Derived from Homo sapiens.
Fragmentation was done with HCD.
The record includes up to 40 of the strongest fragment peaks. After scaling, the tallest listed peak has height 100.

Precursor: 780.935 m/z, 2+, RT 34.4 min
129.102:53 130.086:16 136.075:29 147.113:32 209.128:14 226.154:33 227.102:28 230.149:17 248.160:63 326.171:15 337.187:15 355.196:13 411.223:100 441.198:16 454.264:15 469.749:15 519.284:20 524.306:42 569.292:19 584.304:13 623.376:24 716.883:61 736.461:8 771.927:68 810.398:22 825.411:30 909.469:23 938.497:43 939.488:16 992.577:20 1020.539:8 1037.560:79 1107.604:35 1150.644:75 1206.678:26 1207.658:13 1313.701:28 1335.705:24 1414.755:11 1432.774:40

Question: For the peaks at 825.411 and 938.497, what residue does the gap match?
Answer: Between the peaks lies a gap of 113.086, matching leucine or isoleucine (L/I), for which the residue mass is 113.084.

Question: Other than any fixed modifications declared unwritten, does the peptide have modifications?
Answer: The answer is no.

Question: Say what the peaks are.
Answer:
y1 +K 147.113
y2 +T 248.160
y3 +Y 411.223
y4 +I 524.306
y5 +V 623.376
y6 +I 736.461
y8 +QQ 992.577
y9 +D 1107.604
y10 +V 1206.678
y11 +E 1335.705
y12 +P 1432.774
y12++ 716.883
b2 +KP 226.154
b3 +E 355.196
b4 +V 454.264
b5 +D 569.292
b7 +QQ 825.411
b8 +I 938.497
b8++ 469.749
b9 +V 1037.560
b9++ 519.284
b10 +I 1150.644
b11 +Y 1313.701
b12 +T 1414.755
y1-H2O 129.102
y1-NH3 130.086
y2-H2O 230.149
b2-NH3 209.128
b3-H2O 337.187
b9-NH3 1020.539
precursor-H2O++ 771.927
PE internal 227.102
PEV internal 326.171
PEVD internal 441.198
immonium Y 136.075

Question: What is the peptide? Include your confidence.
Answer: KPEVDQQIVIYTK
Match confidence: 99%
Could also be: none in contention